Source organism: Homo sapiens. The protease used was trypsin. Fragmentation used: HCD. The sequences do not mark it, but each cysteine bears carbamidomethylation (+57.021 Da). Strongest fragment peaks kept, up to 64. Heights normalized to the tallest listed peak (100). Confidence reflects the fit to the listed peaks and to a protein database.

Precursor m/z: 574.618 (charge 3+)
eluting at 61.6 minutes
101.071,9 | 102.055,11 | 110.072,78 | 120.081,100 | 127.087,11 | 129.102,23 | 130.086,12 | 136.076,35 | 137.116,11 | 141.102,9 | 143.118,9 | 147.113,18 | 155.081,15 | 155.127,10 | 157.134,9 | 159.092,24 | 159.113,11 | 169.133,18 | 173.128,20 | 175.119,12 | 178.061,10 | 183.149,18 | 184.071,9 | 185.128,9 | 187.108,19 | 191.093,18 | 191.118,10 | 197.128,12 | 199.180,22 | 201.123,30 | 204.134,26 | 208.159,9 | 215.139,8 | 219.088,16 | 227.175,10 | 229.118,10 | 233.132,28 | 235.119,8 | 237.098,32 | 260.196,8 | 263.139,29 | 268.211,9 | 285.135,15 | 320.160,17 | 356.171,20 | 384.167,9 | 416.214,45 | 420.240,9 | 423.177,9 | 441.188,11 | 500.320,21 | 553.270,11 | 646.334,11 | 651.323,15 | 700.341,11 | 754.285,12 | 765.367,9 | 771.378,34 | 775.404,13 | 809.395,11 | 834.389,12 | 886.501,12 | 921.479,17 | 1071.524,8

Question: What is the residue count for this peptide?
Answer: Number of residues: 16.

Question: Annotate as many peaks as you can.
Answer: 147.113 [y1+ +K], 204.134 [y2+ +G], 416.214 [y4+ +PD], 553.270 [y5+ +H], 700.341 [y6+ +F], 771.378 [y7+ +A], 1071.524 [y10+ +NSV], 237.098 [b2+ +[+42.0106]-GH], 384.167 [b3+ +F], 441.188 [b4+ +G], 651.323 [b6+ +PI], 765.367 [b7+ +N], 129.102 [y1-H2O+], 130.086 [y1-NH3+], 187.108 [y2-NH3+], 219.088 [b2-H2O+], 423.177 [b4-H2O+], 834.389 [b8-H2O+], 356.171 [a3+], 127.087 [internal GP-CO], 155.081 [internal GP], 235.119 [internal HP], 285.135 [internal HF], 110.072 [imm. H], 120.081 [imm. F]

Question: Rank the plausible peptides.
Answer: [+42.0106]-GHFGPINSVAFHPDGK
Probability correct: 99%
Runners-up: nothing close